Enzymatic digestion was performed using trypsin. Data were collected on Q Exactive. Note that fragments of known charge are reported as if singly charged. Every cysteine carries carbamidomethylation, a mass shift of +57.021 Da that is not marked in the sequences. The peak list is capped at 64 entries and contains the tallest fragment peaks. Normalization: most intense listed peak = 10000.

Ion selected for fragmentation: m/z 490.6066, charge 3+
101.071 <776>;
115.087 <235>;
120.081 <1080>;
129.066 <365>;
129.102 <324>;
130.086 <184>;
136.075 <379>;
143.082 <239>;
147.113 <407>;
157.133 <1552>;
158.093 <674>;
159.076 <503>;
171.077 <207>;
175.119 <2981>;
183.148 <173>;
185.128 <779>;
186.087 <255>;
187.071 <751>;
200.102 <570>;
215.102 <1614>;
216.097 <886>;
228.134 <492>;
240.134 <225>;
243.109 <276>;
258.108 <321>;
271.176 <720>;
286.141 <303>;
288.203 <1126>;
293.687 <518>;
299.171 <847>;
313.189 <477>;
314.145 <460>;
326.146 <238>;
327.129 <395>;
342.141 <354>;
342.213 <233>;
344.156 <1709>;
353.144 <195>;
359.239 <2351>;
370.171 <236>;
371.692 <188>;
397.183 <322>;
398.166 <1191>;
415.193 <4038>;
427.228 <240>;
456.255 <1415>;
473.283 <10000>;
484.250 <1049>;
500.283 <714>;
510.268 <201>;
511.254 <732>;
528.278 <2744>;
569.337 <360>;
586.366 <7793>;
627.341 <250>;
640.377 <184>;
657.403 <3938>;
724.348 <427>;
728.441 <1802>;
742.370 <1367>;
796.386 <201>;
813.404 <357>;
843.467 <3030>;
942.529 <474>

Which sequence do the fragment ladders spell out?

Precursor m/z 490.6066, charge 3+, neutral mass 1468.798 Da.

y ladder as read from the C-terminus, with water plus a proton (19.018) as the base:
y1 175.119: +156.101 = R
y2 288.203: +113.084 = L/I
y3 359.239: +71.036 = A
y4 473.283: +114.044 = N
y5 586.366: +113.083 = L/I
y6 657.403: +71.037 = A
y7 728.441: +71.038 = A
y8 843.467: +115.026 = D
y9 942.529: +99.062 = V
Between the last y ion and the whole peptide (MH+): 527.28 = residues left unassigned

The b ladder begins at 1.007 (a proton) and is read from the N-terminus:
b2 216.097: +215.090 = a gap that could be N + T, or Q + S
b3 344.156: +128.059 = Q
b4 415.193: +71.037 = A
b5 528.278: +113.085 = L/I
b6 627.341: +99.063 = V
b7 742.370: +115.029 = D
b8 813.404: +71.034 = A

That gives [215.090 Da]QALVDAALNALR; these steps do not settle the rest. I and L are not distinguished.

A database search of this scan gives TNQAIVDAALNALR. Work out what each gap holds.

- TN: calculated 215.091, observed 215.090
Total: 1468.800 Da calculated, 1468.798 Da from the precursor.

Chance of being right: 0.99
Labelled peaks:
immonium Q	101.071
AA-28 internal	115.087
AA internal	143.082
AI-28 internal	157.133
y1-17	158.093
DA-28 internal	159.076
y1	175.119
AI internal	185.128
NA internal	186.087
DA internal	187.071
QA internal	200.102
VD internal	215.102
b2	216.097
LN internal	228.134
NQ internal	243.109
DAA internal	258.108
y2-17	271.176
VDA internal	286.141
y2	288.203
y5^2	293.687
ALN internal	299.171
QAI internal	313.189
NQA internal	314.145
b3-18	326.146
b3-17	327.129
y3-17	342.213
b3	344.156
y3	359.239
b4-18	397.183
b4-17	398.166
b4	415.193
NQAI internal	427.228
y4-17	456.255
y4	473.283
a5	500.283
b5-18	510.268
b5-17	511.254
b5	528.278
y5-17	569.337
y5	586.366
b6	627.341
y6-17	640.377
y6	657.403
y7	728.441
b7	742.370
b8-17	796.386
b8	813.404
y8	843.467
y9	942.529